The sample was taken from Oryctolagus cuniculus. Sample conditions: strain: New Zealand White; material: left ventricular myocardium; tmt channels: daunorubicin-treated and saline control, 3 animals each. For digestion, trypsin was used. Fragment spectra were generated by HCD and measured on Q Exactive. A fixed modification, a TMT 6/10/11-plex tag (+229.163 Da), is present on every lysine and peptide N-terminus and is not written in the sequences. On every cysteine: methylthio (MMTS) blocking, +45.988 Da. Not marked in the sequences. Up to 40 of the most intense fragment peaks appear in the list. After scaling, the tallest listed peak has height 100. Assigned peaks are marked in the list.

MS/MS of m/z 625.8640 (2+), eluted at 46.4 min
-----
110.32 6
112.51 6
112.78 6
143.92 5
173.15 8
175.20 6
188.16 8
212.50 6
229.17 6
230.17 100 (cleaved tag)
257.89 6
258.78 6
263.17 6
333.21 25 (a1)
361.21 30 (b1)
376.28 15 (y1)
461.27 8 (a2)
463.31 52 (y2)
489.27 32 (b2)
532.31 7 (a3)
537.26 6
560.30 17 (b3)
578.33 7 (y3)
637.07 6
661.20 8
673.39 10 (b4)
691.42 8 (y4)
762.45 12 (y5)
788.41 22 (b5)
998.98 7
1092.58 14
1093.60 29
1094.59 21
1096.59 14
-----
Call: MQALDSK
Chance of being right: 99%
Lower-ranked matches: n/a
Modifications: only the fixed ones; Monoisotopic mass: 1249.7106 Da; Matched intensity: 66%; Cleavages seen: 6 of 6; Species: Oryctolagus cuniculus; Stretches of unproven order: none